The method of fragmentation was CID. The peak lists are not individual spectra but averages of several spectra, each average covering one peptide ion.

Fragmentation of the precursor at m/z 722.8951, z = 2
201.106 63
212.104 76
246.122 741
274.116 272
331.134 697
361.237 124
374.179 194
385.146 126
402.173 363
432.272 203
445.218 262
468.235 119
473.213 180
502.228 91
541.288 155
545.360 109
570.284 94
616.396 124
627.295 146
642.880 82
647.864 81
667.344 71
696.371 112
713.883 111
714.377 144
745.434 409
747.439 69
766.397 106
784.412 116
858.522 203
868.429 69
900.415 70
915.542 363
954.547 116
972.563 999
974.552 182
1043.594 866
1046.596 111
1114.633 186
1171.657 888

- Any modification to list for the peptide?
  The answer is yes: carbamidomethylation on C1.

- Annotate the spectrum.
  246.122 a2; 274.116 b2; 331.134 b3; 361.237 y3; 374.179 a4; 402.173 b4; 432.272 y4; 445.218 a5; 473.213 b5; 545.360 y5; 616.396 y6; 642.880 y14++; 713.883 precursor-H2O++; 714.377 precursor-NH3++; 745.434 y7; 858.522 y8; 900.415 b10; 915.542 y9; 954.547 y10-H2O; 972.563 y10; 1043.594 y11; 1114.633 y12; 1171.657 y13

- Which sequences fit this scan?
  C(cam)LGAAGGLEAIATIK - very high, 99%

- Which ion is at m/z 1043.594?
  m/z 1043.594 = y11; the last 11 residues (AGGLEAIATIK), charge 1+.

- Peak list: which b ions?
  b2, b3, b4, b5 and b10.